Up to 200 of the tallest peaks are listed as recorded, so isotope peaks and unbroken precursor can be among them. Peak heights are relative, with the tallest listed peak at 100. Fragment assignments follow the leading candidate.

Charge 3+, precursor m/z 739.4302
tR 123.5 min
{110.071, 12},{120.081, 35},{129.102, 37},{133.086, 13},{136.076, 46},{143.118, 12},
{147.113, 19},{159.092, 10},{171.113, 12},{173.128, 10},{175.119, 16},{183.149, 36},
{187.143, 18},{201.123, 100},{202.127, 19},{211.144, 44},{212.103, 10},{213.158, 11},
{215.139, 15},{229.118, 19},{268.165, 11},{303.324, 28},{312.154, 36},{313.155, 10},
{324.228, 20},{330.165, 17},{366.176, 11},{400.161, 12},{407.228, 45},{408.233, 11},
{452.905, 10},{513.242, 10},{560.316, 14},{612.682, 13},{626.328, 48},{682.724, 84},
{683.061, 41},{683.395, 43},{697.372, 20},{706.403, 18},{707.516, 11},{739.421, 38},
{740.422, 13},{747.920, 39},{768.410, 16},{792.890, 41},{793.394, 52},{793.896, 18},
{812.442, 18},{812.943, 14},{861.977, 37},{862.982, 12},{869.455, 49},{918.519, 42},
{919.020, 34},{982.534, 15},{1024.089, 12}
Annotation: 175.119 is y1, 560.316 is y5, 697.372 is y6, 768.410 is y7, 869.455 is y8, 982.534 is y9, 747.920 is y14++, 812.442 is y15++, 861.977 is y16++, 918.519 is y17++, 682.724 is y19+++, 706.403 is y20+++, 171.113 is b2, 268.165 is b3, 143.118 is a2, 324.228 is PLL internal, 110.071 is immonium H, 683.061 is y19+++ iso1, 683.395 is y19+++ iso2, 812.943 is y15++ iso1, 919.020 is y17++ iso1
First choice: VAPLLVEGKDVLITAHGNTIR (confident, 99%)
PTMs: none; Chemical formula: C99H170N28O29; Monoisotopic mass: 2215.2689 Da; Precursor error: -0.0 ppm; Matched intensity: 39%; Bond coverage: 13 of 20; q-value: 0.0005

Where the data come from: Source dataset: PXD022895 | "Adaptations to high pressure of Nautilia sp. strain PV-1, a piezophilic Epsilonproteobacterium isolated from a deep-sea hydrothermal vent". The biological source of the sample is Nautilia sp. PV-1. Sample details: strain: PV-1; material: cells; genome: NZ_CP026530. The digestion used trypsin. Mass spectrometer: Q Exactive HF.